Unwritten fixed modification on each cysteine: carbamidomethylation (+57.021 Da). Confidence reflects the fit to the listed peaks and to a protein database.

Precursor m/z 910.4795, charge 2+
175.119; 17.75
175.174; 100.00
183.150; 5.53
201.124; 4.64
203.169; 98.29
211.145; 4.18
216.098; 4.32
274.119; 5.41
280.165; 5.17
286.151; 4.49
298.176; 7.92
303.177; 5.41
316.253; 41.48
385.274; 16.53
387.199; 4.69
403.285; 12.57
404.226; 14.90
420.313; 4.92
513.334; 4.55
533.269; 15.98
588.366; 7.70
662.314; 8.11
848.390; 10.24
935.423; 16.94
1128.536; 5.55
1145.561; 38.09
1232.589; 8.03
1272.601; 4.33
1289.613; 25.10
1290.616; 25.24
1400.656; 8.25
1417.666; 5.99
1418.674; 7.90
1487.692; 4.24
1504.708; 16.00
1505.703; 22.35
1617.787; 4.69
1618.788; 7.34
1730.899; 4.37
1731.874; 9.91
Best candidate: [+32.0564]-GLLSQGSPLSWEETQR, probability 90%
Molecular formula: C79H122[2H]4N22O27
Calculated monoisotopic mass: 1818.9414 Da
Backbone bonds with an ion: 13 of 15
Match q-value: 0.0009
Residues the ladder does not order: G1-L2, P8-L9
What each peak is: 175.17 (a2), 203.17 (b2), 316.25 (b3), 1145.56 (y9), 1290.62 (y11 M+1), 1289.61 (y11), 1505.70 (y13 M+1), 175.12 (y1), 935.42 (y7), 385.27 (b4-H2O), 1504.71 (y13), 533.27 (y4), 404.23 (y3), 403.29 (b4), 848.39 (y6), 1400.66 (y12-NH3), 662.31 (y5), 1232.59 (y10), 298.18 (internal SPL), 1418.67 (y12 M+1), 588.37 (b6), 1618.79 (y14 M+1), 1417.67 (y12), 1128.54 (y9-NH3), 183.15 (internal PL-CO), 303.18 (y2), 274.12 (internal SW), 280.17 (internal SPL-H2O), 387.20 (y3-NH3), 1617.79 (y14), 201.12 (internal LS), 513.33 (b5-H2O), 286.15 (y2-NH3), 216.10 (internal SQ), 211.15 (internal PL)

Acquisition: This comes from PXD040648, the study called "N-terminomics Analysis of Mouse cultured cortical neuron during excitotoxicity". The biological source of the sample is Mus musculus. Sample conditions: strain: C57BL/6; material: primary cortical neurons (embryonic, 7 days in vitro); medium: neurobasal medium with B27; extract: N-terminal peptide enrichment (TAILS); fraction: fraction 1. Cleaved with trypsin. Setup: LTQ Orbitrap, HCD.